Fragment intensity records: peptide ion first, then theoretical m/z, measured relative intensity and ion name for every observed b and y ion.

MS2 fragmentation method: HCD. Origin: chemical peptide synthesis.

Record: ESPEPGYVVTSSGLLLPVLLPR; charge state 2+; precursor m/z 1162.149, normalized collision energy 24
1054.11 / 10000 y20^2
941.06 / 9277 y18^2
694.46 / 7793 y6
1365.85 / 3157 y13
1464.91 / 3093 y14
807.55 / 3071 y7
272.17 / 2325 y2
859.38 / 2092 b8
1563.98 / 1929 y15
760.31 / 1787 b7
1264.80 / 1777 y12
1090.73 / 1698 y10
920.63 / 1549 y8
1629.84 / 1461 b16
385.26 / 1460 y3
958.45 / 1425 b9
1177.77 / 1357 y11
1881.12 / 1029 y18
443.18 / 936 b4
1059.50 / 798 b10
1516.75 / 677 b15
498.34 / 669 y4
1403.67 / 548 b14
1146.53 / 470 b11
1033.71 / 435 y9
314.13 / 345 b3
217.08 / 316 b2
1233.56 / 308 b12
597.25 / 271 b6
1727.05 / 262 y16
1784.07 / 177 y17
1290.58 / 174 b13
597.41 / 156 y5
175.12 / 110 y1

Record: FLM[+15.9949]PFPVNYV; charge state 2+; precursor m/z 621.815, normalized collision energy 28
652.32 / 10000 b5
281.15 / 9019 y2
962.48 / 8721 b8
408.20 / 8257 b3
848.44 / 6050 b7
118.09 / 3682 y1

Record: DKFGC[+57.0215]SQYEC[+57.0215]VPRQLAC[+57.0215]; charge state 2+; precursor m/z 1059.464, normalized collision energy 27
744.38 / 10000 y6
970.44 / 5283 b16^2
1001.95 / 4585 y16^2
1374.55 / 3511 b11
934.92 / 3394 b15^2
1295.59 / 2622 y10
1132.52 / 2434 y9
1003.48 / 2178 y8
937.90 / 2113 y15^2
1727.73 / 1830 y14
1510.68 / 1772 y12
843.45 / 1558 y7
391.20 / 1400 b3
1423.65 / 1252 y11
1115.45 / 1055 b9
986.40 / 1021 b8
244.13 / 950 b2
823.34 / 909 b7
608.25 / 862 b5
878.38 / 789 b14^2
1275.48 / 739 b10
1670.71 / 612 y13
448.22 / 593 b4
695.28 / 587 b6
1874.80 / 426 y15
814.35 / 417 b13^2
864.37 / 402 y14^2
647.33 / 372 y5
179.05 / 357 y1
250.09 / 316 y2

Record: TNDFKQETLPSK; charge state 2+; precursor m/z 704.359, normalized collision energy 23
331.20 / 10000 y3
1077.52 / 4358 b9
331.12 / 2241 b3
596.81 / 2052 y10^2
802.43 / 1901 y7
539.30 / 1514 y9^2
930.53 / 1172 y8
147.11 / 1130 y1
653.84 / 1096 y11^2
674.37 / 1035 y6
478.19 / 1019 b4
444.28 / 891 y4
216.10 / 835 b2
545.33 / 833 y5
863.39 / 704 b7
964.44 / 699 b8
734.35 / 600 b6
1192.62 / 598 y10
234.14 / 574 y2
1261.61 / 463 b11
606.29 / 460 b5
587.79 / 261 b10^2

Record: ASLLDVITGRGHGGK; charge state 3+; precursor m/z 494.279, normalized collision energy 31
605.34 / 10000 y12^2
548.80 / 9087 y11^2
661.88 / 4050 y13^2
491.28 / 2969 y10^2
769.41 / 2284 y8
705.40 / 2095 y14^2
441.75 / 1860 y9^2
159.08 / 1318 b2
131.08 / 1191 y3^2
882.49 / 1182 y9
272.16 / 845 b3
261.16 / 782 y3
668.36 / 746 y7
385.21 / 681 y8^2
1096.59 / 406 y11
147.11 / 342 y1
981.56 / 226 y10
204.13 / 224 y2
455.24 / 157 y5
542.31 / 146 b11^2
334.68 / 123 y7^2
611.34 / 116 y6
398.21 / 89 y4
599.34 / 78 b6
500.27 / 71 b5
1209.67 / 67 y12
610.84 / 57 b12^2
712.42 / 51 b7
1220.67 / 41 b12